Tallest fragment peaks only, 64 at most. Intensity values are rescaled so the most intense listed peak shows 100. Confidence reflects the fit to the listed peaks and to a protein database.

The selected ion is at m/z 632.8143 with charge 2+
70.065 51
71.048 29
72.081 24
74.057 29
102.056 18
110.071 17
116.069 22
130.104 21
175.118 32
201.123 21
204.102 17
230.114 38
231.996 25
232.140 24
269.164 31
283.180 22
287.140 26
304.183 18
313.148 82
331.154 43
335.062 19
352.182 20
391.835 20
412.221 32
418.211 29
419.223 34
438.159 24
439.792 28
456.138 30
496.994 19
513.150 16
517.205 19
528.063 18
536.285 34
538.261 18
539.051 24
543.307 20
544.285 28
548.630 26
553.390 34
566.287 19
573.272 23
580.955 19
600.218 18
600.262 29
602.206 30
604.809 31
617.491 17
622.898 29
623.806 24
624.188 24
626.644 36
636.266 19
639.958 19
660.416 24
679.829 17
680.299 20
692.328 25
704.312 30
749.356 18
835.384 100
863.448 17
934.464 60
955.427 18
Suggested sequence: TGATVSGC(cam)LWGR
Certainty: 99%
Other contenders: -
PTMs: carbamidomethylation on C8; Calculated mass: 1263.6030 Da; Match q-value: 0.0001; Protein match: Lipoprotein (HFX_0491, I3R1W2); Protein positions: 74-85; Species: Haloferax mediterranei; Precursor neutral mass: 1263.614 Da; Order not shown by the fragments: T1-A3, S6-L9
Fragment annotation: 835.384 -> y7, 313.148 -> b4-H2O, 934.464 -> y8, 230.114 -> b3, 175.118 -> y1, 412.221 -> b5-H2O, 418.211 -> y3, 623.806 -> precursor-H2O++, 232.140 -> y2, 72.081 -> immonium V, 573.272 -> y11-H2O++

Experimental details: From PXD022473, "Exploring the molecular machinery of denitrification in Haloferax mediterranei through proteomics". The analysed material came from Haloferax mediterranei ATCC 33500. Sample conditions: strain: R-4 (ATCC 33500); material: membrane fraction (detergent micelles); genotype: wild type; treatment: anaerobic with 50 mM nitrate (denitrifying); time: 6 days anaerobic incubation; medium: 20% salt water with 0.5% yeast extract; extract: Triton X-100 solubilised membrane proteins; method: reversed-phase peptide LC, positive ESI QTOF, Auto MS/MS. The digestion used trypsin. Fragmentation type: CID.